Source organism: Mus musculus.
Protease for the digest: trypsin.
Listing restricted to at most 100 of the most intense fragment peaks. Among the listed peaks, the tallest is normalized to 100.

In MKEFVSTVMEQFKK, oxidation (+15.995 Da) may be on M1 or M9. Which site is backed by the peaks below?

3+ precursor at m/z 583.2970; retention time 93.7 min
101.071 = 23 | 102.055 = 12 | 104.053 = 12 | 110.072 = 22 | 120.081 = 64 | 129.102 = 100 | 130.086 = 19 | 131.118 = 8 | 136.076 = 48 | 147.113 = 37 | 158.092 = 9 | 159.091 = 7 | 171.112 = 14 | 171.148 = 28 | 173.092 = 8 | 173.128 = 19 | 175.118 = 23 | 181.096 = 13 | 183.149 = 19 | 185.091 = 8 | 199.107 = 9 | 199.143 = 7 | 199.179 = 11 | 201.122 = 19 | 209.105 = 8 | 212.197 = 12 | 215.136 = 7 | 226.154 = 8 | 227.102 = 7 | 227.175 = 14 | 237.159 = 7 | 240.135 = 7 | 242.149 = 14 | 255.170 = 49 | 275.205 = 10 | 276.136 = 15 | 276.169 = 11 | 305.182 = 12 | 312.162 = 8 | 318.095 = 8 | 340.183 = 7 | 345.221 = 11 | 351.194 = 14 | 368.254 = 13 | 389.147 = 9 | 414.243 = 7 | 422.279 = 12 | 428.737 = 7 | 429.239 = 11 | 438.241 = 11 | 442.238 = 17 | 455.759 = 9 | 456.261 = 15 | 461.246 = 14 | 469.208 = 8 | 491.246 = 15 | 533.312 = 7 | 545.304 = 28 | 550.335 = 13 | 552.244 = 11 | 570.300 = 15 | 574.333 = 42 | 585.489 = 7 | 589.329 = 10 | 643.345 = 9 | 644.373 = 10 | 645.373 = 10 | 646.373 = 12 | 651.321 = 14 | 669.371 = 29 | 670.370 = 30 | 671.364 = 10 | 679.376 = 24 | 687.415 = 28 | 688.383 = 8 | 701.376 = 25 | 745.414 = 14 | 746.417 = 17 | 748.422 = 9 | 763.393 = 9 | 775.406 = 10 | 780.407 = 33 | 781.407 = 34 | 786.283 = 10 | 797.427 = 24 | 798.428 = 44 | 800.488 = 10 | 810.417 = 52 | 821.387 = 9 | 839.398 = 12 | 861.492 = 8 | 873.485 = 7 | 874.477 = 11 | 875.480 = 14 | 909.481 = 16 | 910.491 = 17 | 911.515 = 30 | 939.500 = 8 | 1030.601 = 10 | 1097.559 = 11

The site is M1, and the peptide is written M(ox)KEFVSTVMEQFKK. b2 at 276.136, y6 at 810.417 and y7 at 909.481 can be matched with the modification on M1, but not with it on M9.

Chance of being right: 99%
Peak labels: immonium Q at 101.071, immonium E at 102.055, immonium M at 104.053, immonium F at 120.081, y1-18 at 129.102, y1-17 at 130.086, y1 at 147.113, y2 at 275.205, b2 at 276.136, MEQ internal at 389.147, y3 at 422.279, y4-17 at 533.312, y4 at 550.335, b4 at 552.244, b5 at 651.321, y5 at 679.376, y6 at 810.417, b7-18 at 821.387, b7 at 839.398, y7 at 909.481, y7 13C at 910.491, y9 at 1097.559